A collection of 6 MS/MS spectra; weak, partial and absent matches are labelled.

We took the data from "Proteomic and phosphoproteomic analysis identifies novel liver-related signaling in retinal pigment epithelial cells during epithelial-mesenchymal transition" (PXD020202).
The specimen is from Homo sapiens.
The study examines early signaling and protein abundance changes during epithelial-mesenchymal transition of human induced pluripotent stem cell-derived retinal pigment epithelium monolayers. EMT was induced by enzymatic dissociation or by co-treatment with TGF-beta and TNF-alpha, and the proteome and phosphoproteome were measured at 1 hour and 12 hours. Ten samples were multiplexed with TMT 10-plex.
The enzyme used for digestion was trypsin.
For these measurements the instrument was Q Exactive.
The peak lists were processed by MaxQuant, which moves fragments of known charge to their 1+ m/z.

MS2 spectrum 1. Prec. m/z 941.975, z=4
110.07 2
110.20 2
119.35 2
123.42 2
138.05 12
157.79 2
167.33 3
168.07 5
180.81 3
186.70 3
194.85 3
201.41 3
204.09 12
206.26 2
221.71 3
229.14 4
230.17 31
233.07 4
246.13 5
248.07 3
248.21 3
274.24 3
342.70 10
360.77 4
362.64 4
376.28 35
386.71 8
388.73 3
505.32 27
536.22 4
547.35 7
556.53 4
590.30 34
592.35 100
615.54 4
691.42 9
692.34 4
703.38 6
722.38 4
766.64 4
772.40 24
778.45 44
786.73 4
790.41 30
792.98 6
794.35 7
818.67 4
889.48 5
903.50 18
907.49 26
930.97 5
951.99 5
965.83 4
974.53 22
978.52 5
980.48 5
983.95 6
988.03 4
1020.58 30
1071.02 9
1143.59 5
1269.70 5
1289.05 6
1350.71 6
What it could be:
1) [TMT6plex]-ASSDLSIASS[Phospho]EEDK[TMT6plex]LSQNAC[Carbamidomethyl]ILESVSEK[TMT6plex] (confidence 0.45)
2) [TMT6plex]-ASSDLSIAS[Phospho]SEEDK[TMT6plex]LSQNAC[Carbamidomethyl]ILESVSEK[TMT6plex] (confidence 0.25)
3) [TMT6plex]-ASSDLSIASSEEDK[TMT6plex]LS[Phospho]QNAC[Carbamidomethyl]ILESVSEK[TMT6plex] (confidence 0.15)
Too few site-determining ions to place the modification firmly.
Fragment annotation for the first candidate:
110.07 2 unassigned
110.20 2 unassigned
119.35 2 unassigned
123.42 2 unassigned
138.05 12 unassigned
157.79 2 unassigned
167.33 3 unassigned
168.07 5 unassigned
180.81 3 unassigned
186.70 3 unassigned
194.85 3 unassigned
201.41 3 unassigned
204.09 12 unassigned
206.26 2 unassigned
221.71 3 unassigned
229.14 4 unassigned
230.17 31 intact tag
233.07 4 unassigned
246.13 5 unassigned
248.07 3 unassigned
248.21 3 unassigned
274.24 3 unassigned
342.70 10 unassigned
360.77 4 unassigned
362.64 4 unassigned
376.28 35 y1
386.71 8 unassigned
388.73 3 unassigned
505.32 27 y2
536.22 4 unassigned
547.35 7 unassigned
556.53 4 unassigned
590.30 34 b4
592.35 100 y3
615.54 4 unassigned
691.42 9 y4
692.34 4 unassigned
703.38 6 b5
722.38 4 unassigned
766.64 4 unassigned
772.40 24 b6-H2O
778.45 44 y5
786.73 4 unassigned
790.41 30 b6
792.98 6 unassigned
794.35 7 unassigned
818.67 4 unassigned
889.48 5 y6-H2O
903.50 18 b7
907.49 26 y6
930.97 5 unassigned
951.99 5 unassigned
965.83 4 unassigned
974.53 22 b8
978.52 5 unassigned
980.48 5 unassigned
983.95 6 unassigned
988.03 4 unassigned
1020.58 30 y7
1071.02 9 b16-H2O 2+
1143.59 5 unassigned
1269.70 5 unassigned
1289.05 6 unassigned
1350.71 6 unassigned

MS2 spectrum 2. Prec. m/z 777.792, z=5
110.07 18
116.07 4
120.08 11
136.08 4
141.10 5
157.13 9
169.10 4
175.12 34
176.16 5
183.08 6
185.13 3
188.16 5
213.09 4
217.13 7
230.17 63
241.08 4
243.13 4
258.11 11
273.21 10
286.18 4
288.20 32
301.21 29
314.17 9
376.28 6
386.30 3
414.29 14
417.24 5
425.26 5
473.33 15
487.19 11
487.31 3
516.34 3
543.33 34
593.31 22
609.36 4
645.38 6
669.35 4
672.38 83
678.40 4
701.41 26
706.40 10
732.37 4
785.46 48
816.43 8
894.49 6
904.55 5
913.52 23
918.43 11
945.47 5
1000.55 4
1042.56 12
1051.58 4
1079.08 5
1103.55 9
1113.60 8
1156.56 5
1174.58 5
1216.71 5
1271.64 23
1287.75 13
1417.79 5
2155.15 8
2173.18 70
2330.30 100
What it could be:
1) [Acetyl]-SAIQNLHSFDPFADASK[TMT6plex]GDDLLPAGTEDYIHIR (confidence 0.90)
Fragment annotation:
110.07 18 immonium H
116.07 4 unassigned
120.08 11 immonium F
136.08 4 immonium Y
141.10 5 unassigned
157.13 9 unassigned
169.10 4 unassigned
175.12 34 y1
176.16 5 unassigned
183.08 6 b2-H2O
185.13 3 unassigned
188.16 5 unassigned
213.09 4 unassigned
217.13 7 unassigned
230.17 63 intact tag
241.08 4 unassigned
243.13 4 unassigned
258.11 11 int(ADA)
273.21 10 unassigned
286.18 4 a3
288.20 32 y2
301.21 29 unassigned
314.17 9 b3
376.28 6 unassigned
386.30 3 unassigned
414.29 14 unassigned
417.24 5 unassigned
425.26 5 y3
473.33 15 unassigned
487.19 11 int(HSFD)
487.31 3 unassigned
516.34 3 unassigned
543.33 34 unassigned
593.31 22 unassigned
609.36 4 unassigned
645.38 6 unassigned
669.35 4 b6
672.38 83 unassigned
678.40 4 unassigned
701.41 26 y5
706.40 10 unassigned
732.37 4 unassigned
785.46 48 unassigned
816.43 8 y6
894.49 6 unassigned
904.55 5 unassigned
913.52 23 unassigned
918.43 11 unassigned
945.47 5 y7
1000.55 4 unassigned
1042.56 12 unassigned
1051.58 4 unassigned
1079.08 5 unassigned
1103.55 9 y9
1113.60 8 unassigned
1156.56 5 y10-H2O
1174.58 5 y10
1216.71 5 unassigned
1271.64 23 y11
1287.75 13 unassigned
1417.79 5 unassigned
2155.15 8 unassigned
2173.18 70 unassigned
2330.30 100 unassigned

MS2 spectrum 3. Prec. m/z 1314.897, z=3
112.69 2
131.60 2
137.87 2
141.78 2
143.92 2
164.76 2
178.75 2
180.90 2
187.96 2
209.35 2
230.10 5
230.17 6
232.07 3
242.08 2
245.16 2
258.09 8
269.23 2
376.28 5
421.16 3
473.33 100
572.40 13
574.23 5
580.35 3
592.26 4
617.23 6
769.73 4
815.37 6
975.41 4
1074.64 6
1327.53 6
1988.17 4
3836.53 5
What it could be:
1) [TMT6plex]-C[Carbamidomethyl]SDGYYGDSTAGTSSDC[Carbamidomethyl]QPC[Carbamidomethyl]PC[Carbamidomethyl]PGGSSC[Carbamidomethyl]AVVPK[TMT6plex] (confidence 0.60)
Fragment annotation:
112.69 2 unassigned
131.60 2 unassigned
137.87 2 unassigned
141.78 2 unassigned
143.92 2 unassigned
164.76 2 unassigned
178.75 2 unassigned
180.90 2 unassigned
187.96 2 unassigned
209.35 2 unassigned
230.10 5 int(PC[Carbamidomethyl]-CO)
230.17 6 intact tag
232.07 3 int(C[Carbamidomethyl]A)
242.08 2 unassigned
245.16 2 unassigned
258.09 8 int(PC[Carbamidomethyl])
269.23 2 unassigned
376.28 5 y1
421.16 3 unassigned
473.33 100 y2
572.40 13 y3
574.23 5 unassigned
580.35 3 unassigned
592.26 4 b3
617.23 6 unassigned
769.73 4 unassigned
815.37 6 unassigned
975.41 4 b6
1074.64 6 unassigned
1327.53 6 unassigned
1988.17 4 unassigned
3836.53 5 unassigned

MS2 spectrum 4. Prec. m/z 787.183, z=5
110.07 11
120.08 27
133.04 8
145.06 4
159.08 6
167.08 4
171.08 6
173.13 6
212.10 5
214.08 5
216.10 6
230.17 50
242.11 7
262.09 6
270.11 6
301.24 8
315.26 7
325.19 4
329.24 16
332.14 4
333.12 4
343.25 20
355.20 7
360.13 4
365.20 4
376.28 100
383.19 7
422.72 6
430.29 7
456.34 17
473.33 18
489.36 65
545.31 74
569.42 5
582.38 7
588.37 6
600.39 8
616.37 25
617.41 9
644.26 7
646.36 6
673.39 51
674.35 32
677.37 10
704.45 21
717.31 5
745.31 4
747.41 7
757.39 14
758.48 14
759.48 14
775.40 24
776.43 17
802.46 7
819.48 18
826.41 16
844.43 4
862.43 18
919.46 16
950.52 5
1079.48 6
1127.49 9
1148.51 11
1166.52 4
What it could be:
1) [TMT6plex]-VTDETSGC[Carbamidomethyl]SLTC[Carbamidomethyl]AQFHPDGLIFGTGTMDSQIK[TMT6plex] (confidence 0.90)
Fragment annotation:
110.07 11 immonium H
120.08 27 immonium F
133.04 8 immonium C(cam)
145.06 4 int(SG)
159.08 6 int(GT)
167.08 4 unassigned
171.08 6 unassigned
173.13 6 unassigned
212.10 5 unassigned
214.08 5 unassigned
216.10 6 int(SQ)
230.17 50 intact tag
242.11 7 unassigned
262.09 6 int(TC[Carbamidomethyl])
270.11 6 int(PDG)
301.24 8 a1
315.26 7 unassigned
325.19 4 unassigned
329.24 16 b1
332.14 4 unassigned
333.12 4 int(TC[Carbamidomethyl]A)
343.25 20 unassigned
355.20 7 unassigned
360.13 4 int(C[Carbamidomethyl]AQ)
365.20 4 unassigned
376.28 100 y1
383.19 7 int(PDGL)
422.72 6 unassigned
430.29 7 b2
456.34 17 unassigned
473.33 18 unassigned
489.36 65 y2
545.31 74 b3
569.42 5 unassigned
582.38 7 unassigned
588.37 6 unassigned
600.39 8 y3-NH3
616.37 25 unassigned
617.41 9 y3
644.26 7 unassigned
646.36 6 a4
673.39 51 unassigned
674.35 32 b4
677.37 10 unassigned
704.45 21 y4
717.31 5 unassigned
745.31 4 unassigned
747.41 7 a5
757.39 14 b5-H2O
758.48 14 unassigned
759.48 14 unassigned
775.40 24 b5
776.43 17 unassigned
802.46 7 y5-NH3
819.48 18 y5
826.41 16 unassigned
844.43 4 b6-H2O
862.43 18 b6
919.46 16 b7
950.52 5 y6
1079.48 6 b8
1127.49 9 unassigned
1148.51 11 b9-H2O
1166.52 4 b9

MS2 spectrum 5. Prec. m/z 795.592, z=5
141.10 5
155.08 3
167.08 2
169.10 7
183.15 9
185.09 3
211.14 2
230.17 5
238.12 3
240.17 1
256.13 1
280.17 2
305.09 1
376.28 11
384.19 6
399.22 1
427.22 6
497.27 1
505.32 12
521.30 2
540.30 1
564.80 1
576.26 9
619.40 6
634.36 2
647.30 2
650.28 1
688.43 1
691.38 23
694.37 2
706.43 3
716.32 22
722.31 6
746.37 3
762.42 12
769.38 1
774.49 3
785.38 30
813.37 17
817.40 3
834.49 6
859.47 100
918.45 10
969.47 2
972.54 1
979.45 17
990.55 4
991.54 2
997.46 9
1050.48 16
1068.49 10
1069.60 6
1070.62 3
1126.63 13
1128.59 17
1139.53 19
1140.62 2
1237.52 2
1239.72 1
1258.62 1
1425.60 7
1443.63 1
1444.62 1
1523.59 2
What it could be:
1) [TMT6plex]-C[Carbamidomethyl]GEAS[Phospho]PPSAAC[Carbamidomethyl]GSPASQLVATPSLELGPIPAGEEK[TMT6plex] (confidence 0.95)
Fragment annotation:
141.10 5 int(PA-CO)
155.08 3 int(GP)
167.08 2 int(PS-H2O)
169.10 7 int(PA)
183.15 9 int(PI-CO)
185.09 3 int(PS)
211.14 2 int(PI)
230.17 5 intact tag
238.12 3 int(PSA-H2O)
240.17 1 unassigned
256.13 1 int(PSA)
280.17 2 unassigned
305.09 1 int(C[Carbamidomethyl]GS)
376.28 11 y1
384.19 6 int(PASQ)
399.22 1 int(TPSL)
427.22 6 int(PSLE)
497.27 1 int(PASQL)
505.32 12 y2
521.30 2 unassigned
540.30 1 int(PSLEL)
564.80 1 unassigned
576.26 9 b3
619.40 6 unassigned
634.36 2 y3
647.30 2 b4
650.28 1 unassigned
688.43 1 unassigned
691.38 23 y4
694.37 2 unassigned
706.43 3 unassigned
716.32 22 b5-H3PO4
722.31 6 unassigned
746.37 3 unassigned
762.42 12 y5
769.38 1 unassigned
774.49 3 unassigned
785.38 30 unassigned
813.37 17 b6-H3PO4
817.40 3 unassigned
834.49 6 unassigned
859.47 100 y6
918.45 10 unassigned
969.47 2 unassigned
972.54 1 y7
979.45 17 unassigned
990.55 4 unassigned
991.54 2 unassigned
997.46 9 b8-H3PO4
1050.48 16 unassigned
1068.49 10 b9-H3PO4
1069.60 6 y8
1070.62 3 unassigned
1126.63 13 y9
1128.59 17 unassigned
1139.53 19 b10-H3PO4
1140.62 2 unassigned
1237.52 2 b10
1239.72 1 y10
1258.62 1 unassigned
1425.60 7 unassigned
1443.63 1 b13-H3PO4
1444.62 1 unassigned
1523.59 2 b13-H2O

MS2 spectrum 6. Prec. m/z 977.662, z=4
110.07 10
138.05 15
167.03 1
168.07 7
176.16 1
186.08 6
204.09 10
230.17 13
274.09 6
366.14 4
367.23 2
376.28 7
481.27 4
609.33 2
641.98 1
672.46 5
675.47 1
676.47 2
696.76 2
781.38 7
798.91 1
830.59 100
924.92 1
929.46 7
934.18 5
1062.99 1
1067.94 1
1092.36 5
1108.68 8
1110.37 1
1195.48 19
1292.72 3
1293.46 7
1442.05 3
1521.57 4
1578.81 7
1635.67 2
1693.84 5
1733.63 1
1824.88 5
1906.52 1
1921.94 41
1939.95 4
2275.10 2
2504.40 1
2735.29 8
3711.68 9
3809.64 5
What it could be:
1) [TMT6plex]-HNQGDS[Phospho]DDDVEETHPMDGNDS[Phospho]DYDPK[TMT6plex]K[TMT6plex] (confidence 0.98)
Fragment annotation:
110.07 10 immonium H
138.05 15 unassigned
167.03 1 unassigned
168.07 7 unassigned
176.16 1 unassigned
186.08 6 unassigned
204.09 10 unassigned
230.17 13 intact tag
274.09 6 unassigned
366.14 4 unassigned
367.23 2 b1
376.28 7 y1
481.27 4 b2
609.33 2 b3
641.98 1 unassigned
672.46 5 unassigned
675.47 1 unassigned
676.47 2 unassigned
696.76 2 b10 2+
781.38 7 b5
798.91 1 unassigned
830.59 100 y3
924.92 1 unassigned
929.46 7 unassigned
934.18 5 unassigned
1062.99 1 unassigned
1067.94 1 unassigned
1092.36 5 unassigned
1108.68 8 y5
1110.37 1 unassigned
1195.48 19 b9-H3PO4
1292.72 3 y7-H3PO4
1293.46 7 b9
1442.05 3 unassigned
1521.57 4 b11
1578.81 7 y10-H3PO4
1635.67 2 unassigned
1693.84 5 y11-H3PO4
1733.63 1 unassigned
1824.88 5 y12-H3PO4
1906.52 1 unassigned
1921.94 41 y13-H3PO4
1939.95 4 unassigned
2275.10 2 unassigned
2504.40 1 unassigned
2735.29 8 unassigned
3711.68 9 unassigned
3809.64 5 unassigned